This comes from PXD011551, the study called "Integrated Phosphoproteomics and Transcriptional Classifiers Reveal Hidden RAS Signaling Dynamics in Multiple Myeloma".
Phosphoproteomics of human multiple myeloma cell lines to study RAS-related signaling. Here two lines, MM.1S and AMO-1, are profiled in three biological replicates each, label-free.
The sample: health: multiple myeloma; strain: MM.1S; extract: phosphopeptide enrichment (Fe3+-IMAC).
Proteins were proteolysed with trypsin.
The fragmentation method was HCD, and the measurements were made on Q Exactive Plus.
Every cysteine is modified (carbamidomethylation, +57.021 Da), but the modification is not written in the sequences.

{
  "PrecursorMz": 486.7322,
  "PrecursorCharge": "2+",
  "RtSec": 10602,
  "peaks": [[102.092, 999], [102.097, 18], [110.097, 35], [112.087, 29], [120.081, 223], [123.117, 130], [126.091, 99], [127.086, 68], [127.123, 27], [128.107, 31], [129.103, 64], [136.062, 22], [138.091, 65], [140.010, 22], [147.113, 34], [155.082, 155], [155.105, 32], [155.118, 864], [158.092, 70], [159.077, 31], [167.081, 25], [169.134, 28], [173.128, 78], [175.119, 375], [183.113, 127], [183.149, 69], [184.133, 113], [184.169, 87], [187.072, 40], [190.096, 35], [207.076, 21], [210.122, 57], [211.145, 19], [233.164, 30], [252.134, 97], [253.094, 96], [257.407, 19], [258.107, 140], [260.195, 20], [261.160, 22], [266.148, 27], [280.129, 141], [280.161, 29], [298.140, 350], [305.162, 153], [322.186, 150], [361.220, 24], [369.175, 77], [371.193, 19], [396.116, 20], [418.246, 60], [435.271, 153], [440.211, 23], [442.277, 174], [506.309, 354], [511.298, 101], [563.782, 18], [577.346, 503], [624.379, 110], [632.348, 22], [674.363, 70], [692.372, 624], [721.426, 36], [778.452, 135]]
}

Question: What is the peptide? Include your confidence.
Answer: S[Phospho]IDAALFR
Match confidence: confident, 99%
Other candidates: nothing close

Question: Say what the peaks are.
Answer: 692.372: y6, 577.346: y5, 175.119: y1, 506.309: y4, 298.140: b3-H3PO4, 120.081: imm F, 435.271: y3, 305.162: y2-NH3, 322.186: y2, 258.107: internal DAA, 183.113: b2-H3PO4, 253.094: a2, 369.175: b4-H3PO4, 158.092: y1-NH3, 674.363: y6-H2O, 418.246: y3-NH3, 187.072: internal DA, 159.077: internal DA-CO, 233.164: internal LF-CO, 112.087: imm R-NH3, 440.211: b5-H3PO4, 261.160: internal LF, 140.010: a1, 396.116: b3, 371.193: internal IDAA